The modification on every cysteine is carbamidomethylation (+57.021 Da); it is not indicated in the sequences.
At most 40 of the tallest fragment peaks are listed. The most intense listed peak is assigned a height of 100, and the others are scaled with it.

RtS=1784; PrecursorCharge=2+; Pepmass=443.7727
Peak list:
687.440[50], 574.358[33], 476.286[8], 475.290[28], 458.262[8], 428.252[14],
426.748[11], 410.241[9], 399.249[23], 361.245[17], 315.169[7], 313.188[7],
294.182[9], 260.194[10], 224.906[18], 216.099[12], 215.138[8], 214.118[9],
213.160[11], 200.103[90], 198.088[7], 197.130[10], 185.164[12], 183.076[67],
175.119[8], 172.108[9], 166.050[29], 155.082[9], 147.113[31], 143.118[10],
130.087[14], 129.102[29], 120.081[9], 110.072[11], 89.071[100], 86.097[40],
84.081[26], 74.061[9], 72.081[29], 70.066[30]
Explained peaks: 200.103 b2; 183.076 b2-NH3; 687.440 y6; 86.097 imm. L/I; 574.358 y5; 147.113 y1; 72.081 imm. V; 129.102 y1-H2O; 475.290 y4; 84.081 imm. K-NH3; 399.249 y7-H2O++; 361.245 y3; 130.087 y1-NH3; 428.252 internal-LVNT; 216.099 internal-NT; 185.164 internal-LV-CO; 213.160 internal-LV; 260.194 y2; 197.130 internal-TL-H2O; 214.118 internal-VN; 74.061 imm. T; 172.108 a2; 458.262 y4-NH3; 215.138 internal-TL; 198.088 internal-NT-H2O; 313.188 b3; 315.169 internal-VNT
Suggested sequence: AQLVNTLK, 99%
Mods: none
Formula: C39H71N11O12
Theoretical neutral mass: 885.5284 Da
Error: +2.8 ppm
Bond coverage: 6 of 7
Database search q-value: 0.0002
Observed mass: 885.531 Da
Stretches of unproven order: A1-Q2

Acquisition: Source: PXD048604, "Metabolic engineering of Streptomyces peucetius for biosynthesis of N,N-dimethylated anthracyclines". The material is from Streptomyces peucetius subsp. caesius. The proteins were cleaved with trypsin. Spectra were acquired by HCD fragmentation; the instrument was Q Exactive HF.